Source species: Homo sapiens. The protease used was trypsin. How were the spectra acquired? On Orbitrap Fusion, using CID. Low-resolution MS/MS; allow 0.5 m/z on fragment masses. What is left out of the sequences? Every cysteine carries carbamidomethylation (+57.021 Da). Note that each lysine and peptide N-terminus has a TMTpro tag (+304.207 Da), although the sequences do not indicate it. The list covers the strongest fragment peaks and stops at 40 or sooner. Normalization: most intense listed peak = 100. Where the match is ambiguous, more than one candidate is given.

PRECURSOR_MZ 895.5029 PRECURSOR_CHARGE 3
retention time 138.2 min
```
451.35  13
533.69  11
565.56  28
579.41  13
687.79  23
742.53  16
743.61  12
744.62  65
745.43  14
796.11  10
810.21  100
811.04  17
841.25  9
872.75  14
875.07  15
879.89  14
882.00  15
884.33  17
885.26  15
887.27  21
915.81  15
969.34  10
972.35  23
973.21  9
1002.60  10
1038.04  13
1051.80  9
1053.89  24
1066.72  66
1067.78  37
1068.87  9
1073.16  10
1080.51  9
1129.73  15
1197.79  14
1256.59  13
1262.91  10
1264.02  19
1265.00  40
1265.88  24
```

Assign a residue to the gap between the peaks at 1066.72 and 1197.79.
It works out to 131.07, which fits methionine (M) (residue mass 131.04).

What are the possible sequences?
KFMNPFNMPNLYQK
Certainty: 99%

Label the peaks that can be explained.
y1 = 451.35, b4++ = 565.56, y2 = 579.41, y3 = 742.53, b7++ = 744.62, b8++ = 810.21, b10++ = 915.81, b11++ = 972.35, b12++ = 1053.89, y6 = 1066.72, y6 13C = 1067.78, b4 = 1129.73, y7 = 1197.79

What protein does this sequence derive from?
Stress-induced-phosphoprotein 1 (STIP1, P31948), residues 123 to 136.